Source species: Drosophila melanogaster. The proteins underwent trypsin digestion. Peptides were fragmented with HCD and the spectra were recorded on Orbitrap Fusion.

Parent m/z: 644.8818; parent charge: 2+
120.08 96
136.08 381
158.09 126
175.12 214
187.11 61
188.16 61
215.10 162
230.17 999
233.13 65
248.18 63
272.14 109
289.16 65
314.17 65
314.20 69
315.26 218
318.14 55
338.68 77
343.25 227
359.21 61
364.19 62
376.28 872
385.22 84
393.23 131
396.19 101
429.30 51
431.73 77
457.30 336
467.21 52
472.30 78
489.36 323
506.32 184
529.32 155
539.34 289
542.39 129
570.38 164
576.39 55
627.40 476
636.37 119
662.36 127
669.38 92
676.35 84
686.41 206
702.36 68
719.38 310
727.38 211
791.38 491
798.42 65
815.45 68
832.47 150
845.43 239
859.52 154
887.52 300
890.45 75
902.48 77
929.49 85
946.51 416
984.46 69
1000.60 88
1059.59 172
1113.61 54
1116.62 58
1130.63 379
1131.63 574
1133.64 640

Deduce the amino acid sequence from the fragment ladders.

Since the precursor at m/z 644.8818 has charge 2+, its neutral mass is 1287.749 Da.

y-ion ladder, read starting at the C-terminus, from H2O plus a proton (19.018):
y1 175.12: +156.10 = R
y? 289.16: +114.04 = tentatively N, or G + G
y? 662.36: +373.20 = a stretch of undetermined residues
y? 719.38: +57.02 = G
y? 832.47: +113.09 = L/I
y? 946.51: +114.04 = N
Step from the last y ion to MH+: 342.25 = L/I with the terminal +229.16

Reading the b ions from the N-terminus, with a proton (1.007) as the start:
b1 343.25: +342.24 = L/I with the terminal +229.16
b2 457.30: +114.05 = N
b3 570.38: +113.08 = L/I
b4 627.40: +57.02 = G
b6 887.52: +260.12 = perhaps L/I + M(+15.99), or P + Y (order unknown)
b7 1000.60: +113.08 = L/I
Subtract the last b ion from the whole peptide (MH+, less water): 270.15 = perhaps N + R (order unknown)

Sequence with mass gaps: [TMT6plex]-LNLG[gap 260.12]L[gap 114.04]R. Each L may be isoleucine.

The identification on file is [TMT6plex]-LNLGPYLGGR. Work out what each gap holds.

- PY: calculated 260.116, observed 260.12
- GG: calculated 114.043, observed 114.04
The whole peptide comes to 1287.750 Da, against 1287.749 measured.

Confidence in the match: firm
Peak annotations:
- imm. Y, 136.08
- y1-NH3, 158.09
- y1, 175.12
- cleaved tag, 230.17
- y3-NH3, 272.14
- y3, 289.16
- a1, 315.26
- int GPY, 318.14
- b1, 343.25
- y4-NH3, 385.22
- a2, 429.30
- b2, 457.30
- a3, 542.39
- b3, 570.38
- b4, 627.40
- precursor-NH3²⁺, 636.37
- y6, 662.36
- y7-NH3, 702.36
- y7, 719.38
- y8-NH3, 815.45
- y8, 832.47
- a6, 859.52
- b6, 887.52
- y9-NH3, 929.49
- y9, 946.51
- b7, 1000.60